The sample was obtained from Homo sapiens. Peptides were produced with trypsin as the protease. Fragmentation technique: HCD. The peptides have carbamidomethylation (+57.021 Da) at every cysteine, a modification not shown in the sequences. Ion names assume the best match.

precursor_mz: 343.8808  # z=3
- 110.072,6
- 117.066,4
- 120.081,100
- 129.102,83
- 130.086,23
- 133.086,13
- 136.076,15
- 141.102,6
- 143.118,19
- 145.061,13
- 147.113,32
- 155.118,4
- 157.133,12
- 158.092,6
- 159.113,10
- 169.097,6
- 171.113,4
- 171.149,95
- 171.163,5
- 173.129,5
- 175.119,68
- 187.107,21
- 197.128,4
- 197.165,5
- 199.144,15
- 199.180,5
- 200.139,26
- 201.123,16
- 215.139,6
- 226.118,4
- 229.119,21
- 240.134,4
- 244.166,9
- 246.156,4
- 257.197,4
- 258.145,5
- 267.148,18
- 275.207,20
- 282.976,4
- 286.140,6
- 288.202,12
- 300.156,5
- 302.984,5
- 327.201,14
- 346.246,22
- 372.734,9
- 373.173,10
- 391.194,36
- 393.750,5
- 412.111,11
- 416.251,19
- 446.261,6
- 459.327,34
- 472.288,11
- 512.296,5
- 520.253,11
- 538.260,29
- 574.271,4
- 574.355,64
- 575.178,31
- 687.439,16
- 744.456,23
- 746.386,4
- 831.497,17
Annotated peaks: y1 +K = 147.113, y2 +K = 275.207, y3 +A = 346.246, y4 +L = 459.327, y5 +D = 574.355, y6 +I = 687.439, y7 +G = 744.456, y7++ = 372.734, y8 +S = 831.497, y8++ = 416.251, b2 +VV = 199.144, y1-H2O = 129.102, y1-NH3 = 130.086, y2-H2O = 257.197, a2 = 171.149, SGI-H2O internal = 240.134, SGI internal = 258.145, GID internal = 286.140, DLA internal = 300.156, SGID internal = 373.173
Putative peptide: VVSGIDLAKK [0.99]
PTMs: none; Chemical formula: C46H84N12O14; Calculated mass: 1028.6230 Da; Bond coverage: 8 of 9; Precursor neutral mass: 1028.621 Da; Order not shown by the fragments: none